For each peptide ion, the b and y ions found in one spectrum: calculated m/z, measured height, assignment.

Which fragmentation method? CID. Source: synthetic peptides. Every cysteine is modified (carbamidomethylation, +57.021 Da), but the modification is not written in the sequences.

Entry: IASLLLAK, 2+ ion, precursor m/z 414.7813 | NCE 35
644.434 = 100 y6
185.128 = 33 b2
715.471 = 16 y7
358.239 = 12 y7^2+
444.318 = 8 y4
331.234 = 5 y3
557.402 = 5 y5
218.150 = 3 y2
272.160 = 3 b3
498.329 = 3 b5
385.245 = 2 b4
611.413 = 2 b6
147.113 = 1 y1
682.450 = 1 b7

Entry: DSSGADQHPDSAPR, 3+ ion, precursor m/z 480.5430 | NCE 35
575.765 = 100 y11^2+
619.281 = 80 y12^2+
511.736 = 49 y9^2+
454.223 = 22 y8^2+
547.255 = 18 y10^2+
272.172 = 14 y2
203.066 = 12 b2
175.119 = 8 y1
399.654 = 8 b8^2+
390.193 = 6 y7^2+
418.157 = 6 b5
321.664 = 4 y6^2+
430.241 = 4 y4
533.184 = 4 b6

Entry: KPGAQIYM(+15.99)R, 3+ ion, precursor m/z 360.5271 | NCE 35
485.218 = 100 y3
482.272 = 53 b5
243.112 = 34 y3^2+
322.154 = 30 y2
298.182 = 28 b6^2+
241.640 = 27 b5^2+
598.302 = 24 y4
299.655 = 20 y4^2+
354.214 = 14 b4
595.356 = 14 b6
379.713 = 12 b7^2+
226.155 = 5 b2
175.119 = 3 y1
453.231 = 3 b8^2+
476.239 = 3 y8^2+
427.713 = 2 y7^2+
283.176 = 1 b3

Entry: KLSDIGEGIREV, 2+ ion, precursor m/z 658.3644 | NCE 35
759.400 = 100 y7
872.484 = 95 y8
1074.543 = 79 y10
444.245 = 48 b4
573.336 = 47 y5
1187.627 = 46 y11
599.825 = 31 b11^2+
557.329 = 27 b5
743.393 = 17 b7
987.511 = 16 y9
403.230 = 15 y3
535.304 = 15 b10^2+
702.378 = 13 y6
913.499 = 11 b9
242.186 = 8 b2
380.203 = 6 y7^2+
516.314 = 6 y4
614.351 = 5 b6
329.218 = 4 b3
594.317 = 4 y11^2+
400.711 = 3 b8^2+
800.415 = 3 b8
494.259 = 2 y9^2+
537.775 = 2 y10^2+
1069.600 = 2 b10

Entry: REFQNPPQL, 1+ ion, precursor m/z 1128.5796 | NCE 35
675.321 = 100 b5
454.266 = 42 y4
997.485 = 31 b8
561.278 = 19 b4
357.213 = 5 y3
433.219 = 5 b3
869.426 = 5 b7
568.309 = 4 y5
772.374 = 4 b6
843.436 = 2 y7
696.367 = 1 y6

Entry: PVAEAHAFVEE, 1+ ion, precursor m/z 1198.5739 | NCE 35
922.478 = 100 b9
1051.521 = 92 b10
823.410 = 59 b8
676.341 = 47 b7
605.304 = 20 b6
731.336 = 15 y6
802.373 = 11 y7
1002.453 = 8 y9
931.416 = 4 y8
468.245 = 3 b5
1101.521 = 1 y10